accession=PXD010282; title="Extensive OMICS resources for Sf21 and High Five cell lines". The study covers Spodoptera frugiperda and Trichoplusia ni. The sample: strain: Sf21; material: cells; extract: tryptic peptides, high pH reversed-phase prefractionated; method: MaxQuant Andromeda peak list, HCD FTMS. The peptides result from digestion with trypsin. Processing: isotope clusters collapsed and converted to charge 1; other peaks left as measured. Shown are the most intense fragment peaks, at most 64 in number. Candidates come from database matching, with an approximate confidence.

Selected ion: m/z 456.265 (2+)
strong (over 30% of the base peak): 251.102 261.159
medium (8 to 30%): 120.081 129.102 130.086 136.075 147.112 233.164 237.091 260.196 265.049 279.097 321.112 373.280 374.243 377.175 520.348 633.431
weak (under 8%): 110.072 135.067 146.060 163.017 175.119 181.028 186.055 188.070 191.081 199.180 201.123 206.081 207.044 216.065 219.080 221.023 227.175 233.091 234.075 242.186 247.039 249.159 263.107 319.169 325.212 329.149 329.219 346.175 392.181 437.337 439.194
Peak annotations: y1 = 147.11; y2 = 260.20; y3 = 373.28; y4 = 520.35; y5 = 633.43; b2 = 279.10; b3 = 392.18; y1-H2O = 129.10; y1-NH3 = 130.09; y2-H2O = 242.19; a2 = 251.10; internal LL-CO = 199.18; internal LL = 227.18; internal IF-CO = 233.16; internal IF = 261.16; internal IFL = 374.24; imm. F = 120.08; imm. Y = 136.08
Peptide: DYIFLLK (0.98)
PTMs: none | Chemical formula: C46H70N8O11 | Monoisotopic mass: 910.5164 Da | Cleavages seen: 5 of 6 | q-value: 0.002 | Measured neutral mass: 910.515 Da